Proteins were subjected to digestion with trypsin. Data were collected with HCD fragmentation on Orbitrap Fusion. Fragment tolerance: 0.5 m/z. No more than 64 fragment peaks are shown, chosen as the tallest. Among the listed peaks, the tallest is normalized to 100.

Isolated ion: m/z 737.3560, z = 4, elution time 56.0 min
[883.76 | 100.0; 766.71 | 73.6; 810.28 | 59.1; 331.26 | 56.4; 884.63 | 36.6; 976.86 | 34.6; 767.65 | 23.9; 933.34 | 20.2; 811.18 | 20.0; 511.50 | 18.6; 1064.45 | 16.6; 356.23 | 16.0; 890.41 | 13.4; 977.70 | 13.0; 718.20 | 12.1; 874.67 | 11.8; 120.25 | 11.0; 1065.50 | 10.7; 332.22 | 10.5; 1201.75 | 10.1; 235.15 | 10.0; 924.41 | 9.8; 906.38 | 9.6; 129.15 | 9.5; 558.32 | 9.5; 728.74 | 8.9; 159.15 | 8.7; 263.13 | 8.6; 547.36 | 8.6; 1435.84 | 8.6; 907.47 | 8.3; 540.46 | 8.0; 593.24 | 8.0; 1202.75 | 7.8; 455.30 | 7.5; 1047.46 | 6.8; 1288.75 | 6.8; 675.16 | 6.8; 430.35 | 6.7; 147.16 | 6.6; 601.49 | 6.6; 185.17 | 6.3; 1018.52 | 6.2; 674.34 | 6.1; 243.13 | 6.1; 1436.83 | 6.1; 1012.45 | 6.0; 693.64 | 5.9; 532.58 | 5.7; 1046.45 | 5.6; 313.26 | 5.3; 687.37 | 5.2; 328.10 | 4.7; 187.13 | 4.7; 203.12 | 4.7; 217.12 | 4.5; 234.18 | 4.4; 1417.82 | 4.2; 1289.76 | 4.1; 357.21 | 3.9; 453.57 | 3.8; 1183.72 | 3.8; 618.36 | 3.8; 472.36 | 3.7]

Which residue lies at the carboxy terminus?
K (lysine).

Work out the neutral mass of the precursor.
A neutral mass of 2945.395 Da follows from (m/z − 1.00728) × 4.

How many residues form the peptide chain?
The peptide has 27 residues.

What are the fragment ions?
mz,ion
147.16,y1
234.18,y2
331.26,y3
430.35,y4
558.32,y5
674.34,y12²⁺
718.20,y13²⁺
766.71,y14²⁺
511.50,y14³⁺
810.28,y15²⁺
883.76,y16²⁺
933.34,y17²⁺
976.86,y18²⁺
263.13,b2
593.24,b5
924.41,b8
129.15,y1-H2O
217.12,y2-NH3
313.26,y3-H2O
1183.72,y11-NH3
1417.82,y13-NH3
906.38,b8-H2O
1064.45,b10-H2O
235.15,a2
540.46,y5-H2O or y15³⁺
120.25,immonium F
1065.50,b10-H2O isotope

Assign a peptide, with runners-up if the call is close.
1) FDSNEEDSASVFSPSFGLKQTDKVPSK	99%